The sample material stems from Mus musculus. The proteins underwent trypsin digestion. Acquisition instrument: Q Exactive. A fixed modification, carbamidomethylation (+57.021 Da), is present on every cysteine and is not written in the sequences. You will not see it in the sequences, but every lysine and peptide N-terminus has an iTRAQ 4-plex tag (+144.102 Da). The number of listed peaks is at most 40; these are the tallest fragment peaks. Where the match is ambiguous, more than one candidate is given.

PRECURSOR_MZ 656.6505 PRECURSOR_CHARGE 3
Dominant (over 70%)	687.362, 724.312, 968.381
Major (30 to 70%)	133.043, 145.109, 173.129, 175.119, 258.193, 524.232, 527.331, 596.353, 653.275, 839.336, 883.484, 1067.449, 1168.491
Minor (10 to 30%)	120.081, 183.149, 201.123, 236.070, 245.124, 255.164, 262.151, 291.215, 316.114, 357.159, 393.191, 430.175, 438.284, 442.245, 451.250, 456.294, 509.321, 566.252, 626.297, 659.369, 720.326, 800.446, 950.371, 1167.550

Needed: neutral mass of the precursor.
1966.930 Da, found by subtracting 1.00728 from the m/z and multiplying the difference by 3.

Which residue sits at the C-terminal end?
R, arginine.

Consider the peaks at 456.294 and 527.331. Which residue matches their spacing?
Here the gap is 71.037, a match for alanine (A) with its residue mass of 71.037.

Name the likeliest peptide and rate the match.
#1 IPTACITVEDAEMMSR	very strong, 99%

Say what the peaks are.
  968.381 y8
  687.362 b5
  724.312 y6
  839.336 y7
  527.331 b4
  524.232 y4
  175.119 y1
  258.193 b1
  883.484 b7-H2O
  1067.449 y9
  133.043 C(cam) immonium
  145.109 intact tag
  653.275 y5
  173.129 int. TV-CO
  1168.491 y10
  430.175 int. PTAC
  456.294 b3
  393.191 y3
  950.371 y8-H2O
  262.151 y2
  201.123 int. TV
  509.321 b4-H2O
  659.369 a5
  438.284 b3-H2O
  800.446 b6
  245.124 y2-NH3
  316.114 int. EDA

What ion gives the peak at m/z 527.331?
The signal at m/z 527.331 corresponds to b4, namely the first 4 residues (IPTA), charge 1+.

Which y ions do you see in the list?
y1, y2, y3, y4, y5, y6, y7, y8, y9 and y10.